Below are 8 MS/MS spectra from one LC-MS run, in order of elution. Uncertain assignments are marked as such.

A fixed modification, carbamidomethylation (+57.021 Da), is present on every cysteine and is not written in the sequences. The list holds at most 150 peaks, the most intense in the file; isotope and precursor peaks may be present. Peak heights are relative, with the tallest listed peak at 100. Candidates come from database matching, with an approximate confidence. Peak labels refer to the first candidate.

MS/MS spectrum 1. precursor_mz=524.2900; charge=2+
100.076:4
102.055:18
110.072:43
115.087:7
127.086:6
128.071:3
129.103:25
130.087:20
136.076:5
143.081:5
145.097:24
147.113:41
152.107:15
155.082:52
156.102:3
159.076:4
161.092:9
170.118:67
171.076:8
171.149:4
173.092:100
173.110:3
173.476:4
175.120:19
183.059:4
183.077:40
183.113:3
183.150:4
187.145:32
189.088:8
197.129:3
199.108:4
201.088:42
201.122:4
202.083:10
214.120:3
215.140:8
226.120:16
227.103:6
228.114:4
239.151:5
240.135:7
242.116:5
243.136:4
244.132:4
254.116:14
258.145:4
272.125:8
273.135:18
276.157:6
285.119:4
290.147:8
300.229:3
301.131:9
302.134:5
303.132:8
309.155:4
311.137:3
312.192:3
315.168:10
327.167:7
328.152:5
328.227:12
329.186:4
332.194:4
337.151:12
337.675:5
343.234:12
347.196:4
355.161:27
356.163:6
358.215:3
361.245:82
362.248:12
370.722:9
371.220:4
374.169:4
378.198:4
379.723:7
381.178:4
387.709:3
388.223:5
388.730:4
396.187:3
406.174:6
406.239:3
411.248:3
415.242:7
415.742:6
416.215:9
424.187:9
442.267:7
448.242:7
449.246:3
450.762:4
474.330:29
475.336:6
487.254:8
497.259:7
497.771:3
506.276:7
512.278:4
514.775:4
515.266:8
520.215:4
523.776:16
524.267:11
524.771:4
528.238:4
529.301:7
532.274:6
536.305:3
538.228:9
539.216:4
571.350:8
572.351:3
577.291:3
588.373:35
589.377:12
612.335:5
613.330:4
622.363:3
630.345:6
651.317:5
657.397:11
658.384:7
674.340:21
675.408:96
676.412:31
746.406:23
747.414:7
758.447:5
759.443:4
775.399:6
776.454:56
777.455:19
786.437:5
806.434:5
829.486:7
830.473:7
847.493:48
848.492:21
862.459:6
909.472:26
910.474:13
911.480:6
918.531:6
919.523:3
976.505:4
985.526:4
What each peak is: a1 = 102.06; int(AA-CO) = 115.09; y1-H2O = 129.10; y1-NH3 = 130.09; int(AA) = 143.08; y1 = 147.11; int(TS-CO) = 161.09; int(TS-H2O) = 171.08; a2 = 173.09; b2-H2O = 183.08; int(TS) = 189.09; b2 = 201.09; int(SN) = 202.08; a3 = 244.13; b3-H2O = 254.12; b3 = 272.13; int(TSN-H2O) = 285.12; int(TSN) = 303.13; int(SNL) = 315.17; y2-H2O = 343.23; b4-H2O = 355.16; b4-H2O 13C = 356.16; y2 = 361.25; y2 13C = 362.25; int(ATSN) = 374.17; y6-H2O++ = 379.72; y6++ = 388.73; y7-H2O++ = 415.24; y7-H2O++ 13C = 415.74; int(TSNL) = 416.22; int(NLK(+86.04)) = 442.27; y8-H2O++ = 450.76; y3 = 474.33; y3 13C = 475.34; int(SNLK(+86.04)) = 529.30; y4-NH3 = 571.35; y4-NH3 13C = 572.35; y4 = 588.37; y4 13C = 589.38; y5-H2O = 657.40; y5-NH3 = 658.38; y5 = 675.41; y5 13C = 676.41; y6-H2O = 758.45; y6 = 776.45; y6 13C = 777.46; y7-H2O = 829.49; y7 = 847.49; y7 13C = 848.49; y8 = 918.53
Putative peptide: EAATSNLK(+86.04)K, probability 90%
Species: Mus musculus

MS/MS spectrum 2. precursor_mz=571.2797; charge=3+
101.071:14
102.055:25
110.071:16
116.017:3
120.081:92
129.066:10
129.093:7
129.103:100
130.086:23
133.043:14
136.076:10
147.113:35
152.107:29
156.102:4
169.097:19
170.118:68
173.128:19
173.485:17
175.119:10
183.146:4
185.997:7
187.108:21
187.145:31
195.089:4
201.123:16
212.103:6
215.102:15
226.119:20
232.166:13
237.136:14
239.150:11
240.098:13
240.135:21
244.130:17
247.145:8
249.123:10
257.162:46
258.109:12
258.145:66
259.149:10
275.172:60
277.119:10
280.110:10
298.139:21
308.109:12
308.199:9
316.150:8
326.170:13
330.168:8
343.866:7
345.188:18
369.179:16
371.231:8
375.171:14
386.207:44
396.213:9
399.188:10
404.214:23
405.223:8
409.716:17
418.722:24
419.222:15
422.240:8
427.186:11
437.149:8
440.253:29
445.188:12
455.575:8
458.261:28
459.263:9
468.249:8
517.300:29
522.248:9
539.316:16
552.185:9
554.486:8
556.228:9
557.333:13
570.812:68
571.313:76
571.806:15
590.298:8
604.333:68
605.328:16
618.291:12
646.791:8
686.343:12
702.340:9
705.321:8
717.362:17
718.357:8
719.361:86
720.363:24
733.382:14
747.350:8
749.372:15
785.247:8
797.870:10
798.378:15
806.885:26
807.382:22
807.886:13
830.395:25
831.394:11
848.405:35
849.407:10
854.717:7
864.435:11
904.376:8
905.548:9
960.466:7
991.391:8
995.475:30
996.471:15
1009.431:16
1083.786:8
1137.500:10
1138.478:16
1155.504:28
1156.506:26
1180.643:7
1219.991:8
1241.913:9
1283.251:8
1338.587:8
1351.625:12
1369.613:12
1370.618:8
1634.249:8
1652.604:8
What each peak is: immonium Q = 101.07; immonium E = 102.06; immonium F = 120.08; y1-H2O = 129.10; y1-NH3 = 130.09; immonium C(cam) = 133.04; y1 = 147.11; int(SL-CO) = 173.13; a2 = 187.11; int(SL) = 201.12; b2 = 215.10; int(EQ-H2O) = 240.10; int(DK) = 244.13; int(FE-CO) = 249.12; y2-H2O = 257.16; int(EQ) = 258.11; y2-NH3 = 258.15; y2-NH3 13C = 259.15; y2 = 275.17; int(FE) = 277.12; int(DSL-H2O) = 298.14; int(CF) = 308.11; int(DSL) = 316.15; b3-NH3 = 326.17; int(SLE) = 330.17; int(K(+86.04)C) = 375.17; y3-H2O = 386.21; y3 = 404.21; int(CFE) = 437.15; int(DKK(+86.04)) = 458.26; int(DKK(+86.04)) 13C = 459.26; y4 = 517.30; b4-H2O = 539.32; b4 = 557.33; y5 = 604.33; int(DKK(+86.04)C) = 618.29; y6-NH3 = 702.34; b5 = 717.36; y6 = 719.36; y6 13C = 720.36; y11++ = 749.37; y12-H2O++ = 797.87; y12-NH3++ = 798.38; y12++ = 806.89; y12++ 13C = 807.38; y12++ 13C2 = 807.89; y7-H2O = 830.40; y7-H2O 13C = 831.39; y7 = 848.41; y7 13C = 849.41; b6 = 864.44; y8 = 995.48; y8 13C = 996.47; y9-H2O = 1137.50; y9-NH3 = 1138.48; y9 = 1155.50; y9 13C = 1156.51; y10-H2O = 1351.63
Putative peptide: VDKK(+86.04)CFEDSLEQK, probability 75%; VDK(+86.04)KCFEDSLEQK, probability 15%
The fragments leave the site open.
Species: Mus musculus

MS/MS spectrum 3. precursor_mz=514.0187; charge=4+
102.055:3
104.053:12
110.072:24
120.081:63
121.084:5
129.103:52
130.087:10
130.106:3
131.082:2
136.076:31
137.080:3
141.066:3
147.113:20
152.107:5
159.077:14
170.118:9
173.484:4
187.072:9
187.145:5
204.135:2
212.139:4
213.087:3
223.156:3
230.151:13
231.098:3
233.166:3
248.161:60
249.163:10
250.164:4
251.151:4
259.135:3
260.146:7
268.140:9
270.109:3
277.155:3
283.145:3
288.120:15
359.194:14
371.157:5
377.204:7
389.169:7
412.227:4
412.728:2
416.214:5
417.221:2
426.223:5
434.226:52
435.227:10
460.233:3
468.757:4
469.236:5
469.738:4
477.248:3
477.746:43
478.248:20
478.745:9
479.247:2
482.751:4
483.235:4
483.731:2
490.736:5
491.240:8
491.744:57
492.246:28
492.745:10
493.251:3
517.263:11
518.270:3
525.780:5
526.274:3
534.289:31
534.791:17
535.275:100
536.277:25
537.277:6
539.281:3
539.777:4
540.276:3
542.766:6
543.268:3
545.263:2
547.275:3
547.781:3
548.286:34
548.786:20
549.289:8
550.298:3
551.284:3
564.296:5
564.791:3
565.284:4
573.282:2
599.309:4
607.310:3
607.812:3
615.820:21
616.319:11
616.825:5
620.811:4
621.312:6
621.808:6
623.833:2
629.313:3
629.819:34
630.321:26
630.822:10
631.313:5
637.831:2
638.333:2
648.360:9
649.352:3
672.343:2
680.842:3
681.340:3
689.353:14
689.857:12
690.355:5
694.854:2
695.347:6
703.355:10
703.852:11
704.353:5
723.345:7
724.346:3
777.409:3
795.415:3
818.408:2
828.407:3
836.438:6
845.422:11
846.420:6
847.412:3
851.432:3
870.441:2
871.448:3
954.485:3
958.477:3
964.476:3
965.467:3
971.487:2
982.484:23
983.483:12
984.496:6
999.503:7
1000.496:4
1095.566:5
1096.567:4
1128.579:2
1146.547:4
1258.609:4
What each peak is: immonium E = 102.06; immonium M = 104.05; immonium H = 110.07; immonium F = 120.08; immonium F 13C = 121.08; y1-H2O = 129.10; y1-NH3 = 130.09; y1-H2O 13C = 130.11; int(TG-CO) = 131.08; immonium Y = 136.08; immonium Y 13C = 137.08; int(TG-H2O) = 141.07; y1 = 147.11; int(TG) = 159.08; int(GE) = 187.07; int(ET-H2O) = 213.09; int(HI-CO) = 223.16; y2-H2O = 230.15; int(ET) = 231.10; y2 = 248.16; int(IY-CO) = 249.16; int(IY-CO) 13C = 250.16; int(HI) = 251.15; y5-H2O++ = 259.14; b2 = 260.15; y5++ = 268.14; int(TGE-H2O) = 270.11; int(IY) = 277.16; int(TGE) = 288.12; y3-H2O = 359.19; y3 = 377.20; int(TGET) = 389.17; y4-H2O = 416.21; y4-H2O 13C = 417.22; y4 = 434.23; y4 13C = 435.23; b10+++ = 469.24; b7-NH3++ = 483.24; b7++ = 491.74; b7++ 13C = 492.25; b7++ 13C2 = 492.75; b7++ 13C3 = 493.25; y5-H2O = 517.26; y5-H2O 13C = 518.27; y5 = 535.28; y5 13C = 536.28; y5 13C2 = 537.28; b8-H2O++ = 539.28; b8-NH3++ = 539.78; b8-NH3++ 13C = 540.28; b8++ = 548.29; b8++ 13C = 548.79; b8++ 13C2 = 549.29; b9-H2O++ = 620.81; b9-H2O++ 13C = 621.31; b9-H2O++ 13C2 = 621.81; b9++ = 629.82; b9++ 13C = 630.32; b9++ 13C2 = 630.82; y6 = 648.36; b10++ = 703.36; b10++ 13C = 703.85; b10++ 13C2 = 704.35; b6 = 845.42; b6 13C = 846.42; a7 = 954.49; b7-H2O = 964.48; b7 = 982.48; b7 13C = 983.48; b8 = 1095.57; b8 13C = 1096.57
Putative peptide: MKENQK(+86.04)HIYFITGETK, probability 85%; something unlisted, probability 15%
Species: Mus musculus

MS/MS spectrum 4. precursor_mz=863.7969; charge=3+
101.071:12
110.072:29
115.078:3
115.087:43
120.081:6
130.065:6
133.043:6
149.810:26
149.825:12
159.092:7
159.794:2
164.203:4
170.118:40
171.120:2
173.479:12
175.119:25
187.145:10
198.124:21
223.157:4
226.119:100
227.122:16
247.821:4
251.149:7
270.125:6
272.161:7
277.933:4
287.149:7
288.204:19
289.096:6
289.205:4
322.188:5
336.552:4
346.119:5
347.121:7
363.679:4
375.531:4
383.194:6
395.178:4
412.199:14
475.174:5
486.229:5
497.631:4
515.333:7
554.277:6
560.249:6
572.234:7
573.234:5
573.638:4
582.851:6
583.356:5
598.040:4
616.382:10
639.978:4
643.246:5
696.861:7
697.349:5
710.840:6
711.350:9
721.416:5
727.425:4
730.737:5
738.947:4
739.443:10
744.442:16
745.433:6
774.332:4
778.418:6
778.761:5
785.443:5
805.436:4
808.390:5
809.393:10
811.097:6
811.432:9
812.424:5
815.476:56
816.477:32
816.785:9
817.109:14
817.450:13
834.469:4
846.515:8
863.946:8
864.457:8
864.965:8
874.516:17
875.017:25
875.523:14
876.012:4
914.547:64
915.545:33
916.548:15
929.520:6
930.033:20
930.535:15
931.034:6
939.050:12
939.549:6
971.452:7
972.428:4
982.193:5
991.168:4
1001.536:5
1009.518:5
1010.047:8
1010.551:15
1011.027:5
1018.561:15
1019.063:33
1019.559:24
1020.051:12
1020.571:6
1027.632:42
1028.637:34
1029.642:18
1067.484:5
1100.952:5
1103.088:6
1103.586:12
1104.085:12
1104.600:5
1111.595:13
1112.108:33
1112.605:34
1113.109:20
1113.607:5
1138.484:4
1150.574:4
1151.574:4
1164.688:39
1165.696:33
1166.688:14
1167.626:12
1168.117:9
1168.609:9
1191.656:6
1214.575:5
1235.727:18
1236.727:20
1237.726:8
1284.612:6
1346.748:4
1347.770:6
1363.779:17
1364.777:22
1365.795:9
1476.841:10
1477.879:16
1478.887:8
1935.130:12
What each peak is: immonium Q = 101.07; immonium H = 110.07; a2 = 115.09; immonium C(cam) = 133.04; immonium W = 159.09; y1 = 175.12; y2 = 288.20; y2 13C = 289.21; int(AHL) = 322.19; int(CQG) = 346.12; int(PQW) = 412.20; int(QWC) = 475.17; y4 = 515.33; b5 = 554.28; int(CQGK(+86.04)) = 560.25; int(PQWC) = 572.23; int(PQWC) 13C = 573.23; y10++ = 582.85; y10++ 13C = 583.36; y5 = 616.38; y13++ = 738.95; y6 = 744.44; y7 = 815.48; y7 13C = 816.48; y15++ = 874.52; y15++ 13C = 875.02; y15++ 13C2 = 875.52; y8 = 914.55; y8 13C = 915.55; y8 13C2 = 916.55; y16-NH3++ = 930.03; y16-NH3++ 13C = 930.54; y16-NH3++ 13C2 = 931.03; y17-NH3++ = 1010.05; y17-NH3++ 13C = 1010.55; y17++ = 1018.56; y17++ 13C = 1019.06; y17++ 13C2 = 1019.56; y9 = 1027.63; y9 13C = 1028.64; y9 13C2 = 1029.64; y18-NH3++ = 1103.09; y18-NH3++ 13C = 1103.59; y18-NH3++ 13C2 = 1104.09; y18++ = 1111.60; y10 = 1164.69; y10 13C = 1165.70; y11 = 1235.73; y11 13C = 1236.73; y11 13C2 = 1237.73; y12-NH3 = 1346.75; y12 = 1363.78; y12 13C = 1364.78
Putative peptide: AAPQWCQGK(+86.04)LQAHLVAQTNLLR, probability 90%
Species: Mus musculus

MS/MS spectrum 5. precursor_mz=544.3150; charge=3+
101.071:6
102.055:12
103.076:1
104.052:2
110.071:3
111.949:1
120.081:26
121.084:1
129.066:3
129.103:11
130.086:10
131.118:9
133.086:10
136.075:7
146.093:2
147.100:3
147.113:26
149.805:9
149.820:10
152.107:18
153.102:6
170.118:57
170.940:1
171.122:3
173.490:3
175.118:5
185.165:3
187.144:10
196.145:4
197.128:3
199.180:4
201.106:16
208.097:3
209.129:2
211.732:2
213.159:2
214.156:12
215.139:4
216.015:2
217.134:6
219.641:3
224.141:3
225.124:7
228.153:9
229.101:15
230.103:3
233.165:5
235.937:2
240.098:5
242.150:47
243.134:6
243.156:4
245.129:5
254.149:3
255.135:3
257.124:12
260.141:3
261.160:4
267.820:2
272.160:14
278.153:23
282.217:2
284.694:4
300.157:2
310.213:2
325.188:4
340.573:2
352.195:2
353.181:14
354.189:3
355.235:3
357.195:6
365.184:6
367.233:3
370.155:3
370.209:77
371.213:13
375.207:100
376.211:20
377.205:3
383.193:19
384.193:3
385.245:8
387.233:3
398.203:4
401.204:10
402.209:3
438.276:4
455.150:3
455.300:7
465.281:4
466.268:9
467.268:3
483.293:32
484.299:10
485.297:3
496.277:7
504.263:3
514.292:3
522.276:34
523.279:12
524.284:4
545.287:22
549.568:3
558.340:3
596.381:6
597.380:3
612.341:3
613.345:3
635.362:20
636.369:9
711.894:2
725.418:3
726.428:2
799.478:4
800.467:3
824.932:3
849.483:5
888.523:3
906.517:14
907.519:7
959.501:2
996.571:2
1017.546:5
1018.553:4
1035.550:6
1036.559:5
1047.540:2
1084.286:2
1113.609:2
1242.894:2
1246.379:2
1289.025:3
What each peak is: immonium Q = 101.07; immonium E = 102.06; immonium M = 104.05; immonium F = 120.08; immonium F 13C = 121.08; y1-H2O = 129.10; y1-NH3 = 130.09; y1 = 147.11; int(PM-CO) = 201.11; a2 = 214.16; int(IE-CO) = 215.14; int(FP-CO) = 217.13; b2-H2O = 224.14; b2-NH3 = 225.12; int(PM) = 229.10; int(PM) 13C = 230.10; int(LF-CO) = 233.17; b2 = 242.15; int(IE) = 243.13; b2 13C = 243.16; int(FP) = 245.13; int(QQ) = 257.12; y2-H2O = 260.14; int(LF) = 261.16; int(GK(+86.04)) = 272.16; y2 = 278.15; int(IEG) = 300.16; b3-H2O = 352.20; b3-NH3 = 353.18; int(QII) = 355.24; y3-H2O = 357.20; b3 = 370.21; b3 13C = 371.21; y3 = 375.21; y3 13C = 376.21; int(EGK(+86.04)-H2O) = 383.19; int(EGK(+86.04)-H2O) 13C = 384.19; int(GK(+86.04)L) = 385.25; int(EGK(+86.04)) = 401.20; int(EGK(+86.04)) 13C = 402.21; a4 = 455.30; b4-H2O = 465.28; b4-NH3 = 466.27; b4-NH3 13C = 467.27; b4 = 483.29; b4 13C = 484.30; y4-H2O = 504.26; int(IEGK(+86.04)) = 514.29; y4 = 522.28; y4 13C = 523.28; y4 13C2 = 524.28; b5 = 596.38; b5 13C = 597.38; y5 = 635.36; y5 13C = 636.37; b6 = 725.42; y6 = 849.48; y7 = 906.52; y7 13C = 907.52; b8 = 996.57; y8-H2O = 1017.55; y8-H2O 13C = 1018.55; y8 = 1035.55; y8 13C = 1036.56
Putative peptide: IQQIIEGK(+86.04)LFPMK, probability 90%

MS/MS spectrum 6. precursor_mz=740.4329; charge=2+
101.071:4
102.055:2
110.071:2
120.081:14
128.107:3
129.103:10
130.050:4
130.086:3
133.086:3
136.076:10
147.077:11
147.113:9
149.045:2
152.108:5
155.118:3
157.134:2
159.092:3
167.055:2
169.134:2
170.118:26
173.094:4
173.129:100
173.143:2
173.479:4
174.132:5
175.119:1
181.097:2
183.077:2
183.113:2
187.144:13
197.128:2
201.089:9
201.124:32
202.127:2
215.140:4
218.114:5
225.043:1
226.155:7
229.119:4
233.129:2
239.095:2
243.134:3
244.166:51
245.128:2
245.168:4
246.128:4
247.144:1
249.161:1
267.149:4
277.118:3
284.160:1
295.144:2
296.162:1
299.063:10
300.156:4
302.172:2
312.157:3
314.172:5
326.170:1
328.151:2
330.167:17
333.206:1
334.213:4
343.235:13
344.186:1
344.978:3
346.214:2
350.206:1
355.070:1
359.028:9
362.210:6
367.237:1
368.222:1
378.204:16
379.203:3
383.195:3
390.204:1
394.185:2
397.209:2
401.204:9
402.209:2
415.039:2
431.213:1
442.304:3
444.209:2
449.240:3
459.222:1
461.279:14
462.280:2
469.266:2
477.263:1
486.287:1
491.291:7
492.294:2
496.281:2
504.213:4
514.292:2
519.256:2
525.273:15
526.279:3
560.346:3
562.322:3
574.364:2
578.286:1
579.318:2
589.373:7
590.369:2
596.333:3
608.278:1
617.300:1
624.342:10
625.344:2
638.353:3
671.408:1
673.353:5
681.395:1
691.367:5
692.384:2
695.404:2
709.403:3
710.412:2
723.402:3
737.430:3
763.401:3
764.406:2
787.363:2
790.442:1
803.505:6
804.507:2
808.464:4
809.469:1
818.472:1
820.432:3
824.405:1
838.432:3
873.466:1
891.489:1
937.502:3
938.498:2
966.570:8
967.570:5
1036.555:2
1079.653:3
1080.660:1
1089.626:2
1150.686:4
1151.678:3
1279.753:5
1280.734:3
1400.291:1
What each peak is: immonium E = 102.06; immonium F = 120.08; y1-H2O = 129.10; y1-NH3 = 130.09; immonium Y = 136.08; y1 = 147.11; int(VP-CO) = 169.13; int(EA-CO) = 173.09; a2 = 173.13; a2 13C = 174.13; int(EA-H2O) = 183.08; b2-H2O = 183.11; int(VP) = 197.13; int(EA) = 201.09; b2 = 201.12; b2 13C = 202.13; y2-H2O = 226.16; int(VE) = 229.12; y2 = 244.17; y2 13C = 245.17; int(FV) = 247.14; int(EAL-H2O) = 296.16; int(VEA) = 300.16; a3 = 302.17; b3-H2O = 312.16; int(EAL) = 314.17; b3 = 330.17; int(K(+86.04)F-CO) = 334.21; y3 = 343.24; int(FVV) = 346.21; int(YK(+86.04)-CO) = 350.21; int(K(+86.04)F) = 362.21; int(YK(+86.04)) = 378.20; int(YK(+86.04)) 13C = 379.20; b4-H2O = 383.20; b4 = 401.20; b4 13C = 402.21; y4 = 442.30; int(K(+86.04)FV) = 461.28; int(K(+86.04)FV) 13C = 462.28; int(LYK(+86.04)) = 491.29; int(LYK(+86.04)) 13C = 492.29; b5-H2O = 496.28; b5 = 514.29; int(YK(+86.04)F) = 525.27; int(YK(+86.04)F) 13C = 526.28; int(K(+86.04)FVV) = 560.35; int(ALYK(+86.04)) = 562.32; y5 = 589.37; int(YK(+86.04)FV) = 624.34; int(YK(+86.04)FV) 13C = 625.34; int(LYK(+86.04)F) = 638.35; y11-NH3++ = 681.40; y6 = 803.51; y6 13C = 804.51; b7-H2O = 873.47; b7 = 891.49; y7 = 966.57; y7 13C = 967.57; y8 = 1079.65; y8 13C = 1080.66; y9 = 1150.69
Putative peptide: TVEALYK(+86.04)FVVPK, probability 90%
Species: Mus musculus

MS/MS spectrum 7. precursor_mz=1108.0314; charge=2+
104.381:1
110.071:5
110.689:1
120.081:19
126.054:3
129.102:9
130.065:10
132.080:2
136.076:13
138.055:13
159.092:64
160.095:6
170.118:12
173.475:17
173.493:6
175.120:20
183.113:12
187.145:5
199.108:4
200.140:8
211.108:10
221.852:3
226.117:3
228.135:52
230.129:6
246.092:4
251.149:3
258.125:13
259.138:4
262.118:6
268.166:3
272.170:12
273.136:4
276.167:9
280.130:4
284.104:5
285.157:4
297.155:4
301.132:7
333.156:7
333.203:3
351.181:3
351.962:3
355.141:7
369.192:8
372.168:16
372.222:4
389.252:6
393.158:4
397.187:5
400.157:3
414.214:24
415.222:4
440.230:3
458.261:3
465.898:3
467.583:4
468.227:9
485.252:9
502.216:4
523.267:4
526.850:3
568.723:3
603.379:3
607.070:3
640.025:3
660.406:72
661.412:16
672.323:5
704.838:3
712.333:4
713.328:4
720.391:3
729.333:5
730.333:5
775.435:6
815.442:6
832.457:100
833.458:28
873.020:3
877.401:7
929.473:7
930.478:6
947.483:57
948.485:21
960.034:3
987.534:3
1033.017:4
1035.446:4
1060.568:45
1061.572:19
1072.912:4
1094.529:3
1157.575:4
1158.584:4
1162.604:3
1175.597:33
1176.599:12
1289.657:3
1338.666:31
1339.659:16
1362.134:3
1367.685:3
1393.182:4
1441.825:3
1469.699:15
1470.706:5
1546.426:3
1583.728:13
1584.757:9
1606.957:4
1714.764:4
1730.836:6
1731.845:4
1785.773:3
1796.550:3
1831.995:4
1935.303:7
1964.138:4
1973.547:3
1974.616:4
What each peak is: immonium F = 120.08; immonium Y = 136.08; immonium W = 159.09; immonium W 13C = 160.10; y1 = 175.12; a2 = 200.14; b2-NH3 = 211.11; b2 = 228.14; int(WA-CO) = 230.13; int(NM) = 246.09; int(WA) = 258.13; y2-NH3 = 259.14; int(FN) = 262.12; int(NW-CO) = 273.14; y2 = 276.17; int(NW) = 301.13; int(AFN) = 333.16; int(NWA) = 372.17; y3-NH3 = 372.22; y3 = 389.25; int(FNM) = 393.16; b3-NH3 = 397.19; b3 = 414.21; b4-NH3 = 468.23; b4 = 485.25; y4 = 603.38; y5 = 660.41; y5 13C = 661.41; b6-NH3 = 729.33; b6-NH3 13C = 730.33; y6 = 775.44; y7 = 832.46; y7 13C = 833.46; b7 = 877.40; y8-H2O = 929.47; y8-H2O 13C = 930.48; y8 = 947.48; y8 13C = 948.49; y9 = 1060.57; y9 13C = 1061.57; y10-H2O = 1157.58; y10-H2O 13C = 1158.58; y10 = 1175.60; y10 13C = 1176.60; y11 = 1338.67; y11 13C = 1339.66; y12 = 1469.70; y12 13C = 1470.71; y13 = 1583.73
Putative peptide: LNWAFNMYDLDGDGK(+86.04)ITR, probability 90%
Species: Mus musculus

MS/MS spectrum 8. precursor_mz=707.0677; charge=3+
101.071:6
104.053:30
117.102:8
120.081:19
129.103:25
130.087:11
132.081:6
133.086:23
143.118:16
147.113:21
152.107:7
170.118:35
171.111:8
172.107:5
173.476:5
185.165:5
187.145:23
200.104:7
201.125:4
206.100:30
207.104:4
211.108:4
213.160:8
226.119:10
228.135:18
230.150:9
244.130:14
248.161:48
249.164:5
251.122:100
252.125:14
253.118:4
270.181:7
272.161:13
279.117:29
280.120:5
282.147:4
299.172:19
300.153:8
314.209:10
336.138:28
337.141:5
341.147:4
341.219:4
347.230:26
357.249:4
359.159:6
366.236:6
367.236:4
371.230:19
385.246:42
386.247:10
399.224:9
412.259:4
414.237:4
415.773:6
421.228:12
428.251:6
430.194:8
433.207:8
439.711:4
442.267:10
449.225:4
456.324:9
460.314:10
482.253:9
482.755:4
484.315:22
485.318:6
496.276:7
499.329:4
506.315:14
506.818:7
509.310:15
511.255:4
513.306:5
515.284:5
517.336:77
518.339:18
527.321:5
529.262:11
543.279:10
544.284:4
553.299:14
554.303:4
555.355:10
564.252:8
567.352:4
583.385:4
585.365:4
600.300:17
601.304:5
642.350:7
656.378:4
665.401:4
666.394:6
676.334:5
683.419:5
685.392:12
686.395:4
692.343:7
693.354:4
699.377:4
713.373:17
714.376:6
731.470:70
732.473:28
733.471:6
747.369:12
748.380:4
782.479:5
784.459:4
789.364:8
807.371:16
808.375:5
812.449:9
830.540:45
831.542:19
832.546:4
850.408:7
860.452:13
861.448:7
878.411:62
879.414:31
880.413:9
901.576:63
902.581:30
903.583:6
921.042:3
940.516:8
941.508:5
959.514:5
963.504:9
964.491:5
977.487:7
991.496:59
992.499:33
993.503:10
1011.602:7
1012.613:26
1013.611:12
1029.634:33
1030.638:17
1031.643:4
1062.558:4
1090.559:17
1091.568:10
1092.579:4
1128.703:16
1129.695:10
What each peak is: immonium Q = 101.07; immonium M = 104.05; immonium F = 120.08; y1-H2O = 129.10; y1-NH3 = 130.09; int(GI-CO) = 143.12; y1 = 147.11; int(GI) = 171.11; int(QA-CO) = 172.11; int(IV-CO) = 185.17; int(QA) = 200.10; int(VT) = 201.13; int(IV) = 213.16; int(VQ) = 228.14; y2-H2O = 230.15; int(DK) = 244.13; y2 = 248.16; y2 13C = 249.16; a2 = 251.12; a2 13C = 252.13; int(GLV) = 270.18; int(K(+86.04)G) = 272.16; b2 = 279.12; b2 13C = 280.12; int(VQA) = 299.17; int(VK(+86.04)) = 314.21; b3 = 336.14; b3 13C = 337.14; int(IVQ) = 341.22; y3 = 347.23; int(DKD) = 359.16; y6++ = 366.24; int(VK(+86.04)G) = 371.23; int(AVK(+86.04)) = 385.25; int(AVK(+86.04)) 13C = 386.25; int(DAIV) = 399.22; int(AIVQ) = 412.26; int(GIDK) = 414.24; y7++ = 415.77; a4 = 421.23; int(KDAI) = 428.25; int(DKDA) = 430.19; int(FGID) = 433.21; b8++ = 439.71; int(AVK(+86.04)G) = 442.27; b4 = 449.23; y4 = 460.31; int(VK(+86.04)GL) = 484.32; int(VK(+86.04)GL) 13C = 485.32; y5-H2O = 499.33; y9-H2O++ = 506.32; y9-H2O++ 13C = 506.82; int(QAVK(+86.04)) = 513.31; y5 = 517.34; y5 13C = 518.34; b5 = 564.25; b6 = 692.34; y6 = 731.47; y6 13C = 732.47; y6 13C2 = 733.47; b7-H2O = 789.36; b7 = 807.37; b7 13C = 808.38; y7 = 830.54; y7 13C = 831.54; y7 13C2 = 832.55; b8 = 878.41; b8 13C = 879.41; b8 13C2 = 880.41; y8 = 901.58; y8 13C = 902.58; y8 13C2 = 903.58; y17++ = 921.04; a9 = 963.50; b9 = 991.50; b9 13C = 992.50; b9 13C2 = 993.50; y9-NH3 = 1012.61; y9-NH3 13C = 1013.61; y9 = 1029.63; y9 13C = 1030.64; y9 13C2 = 1031.64; b10 = 1090.56; b10 13C = 1091.57; b10 13C2 = 1092.58; y10 = 1128.70
Putative peptide: MFGIDKDAIVQAVK(+86.04)GLVTK, probability 90%
Species: Mus musculus

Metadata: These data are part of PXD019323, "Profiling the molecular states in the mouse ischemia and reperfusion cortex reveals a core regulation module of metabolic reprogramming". Sample source (organism): Mus musculus. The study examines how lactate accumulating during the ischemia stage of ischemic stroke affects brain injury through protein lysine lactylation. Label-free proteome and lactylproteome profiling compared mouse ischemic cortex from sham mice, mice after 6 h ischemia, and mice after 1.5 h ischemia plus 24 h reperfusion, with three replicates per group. Brain tissue lysed in 8 M urea, reduced, alkylated, trypsin digested; lactylpeptides enriched with pan anti-lactyllysine antibody beads; nanoLC (EASY-nLC 1000, 15 cm C18) on Q Exactive Plus, DDA top 12. Digestion: trypsin. Spectra were acquired by HCD fragmentation; the instrument was Q Exactive Plus.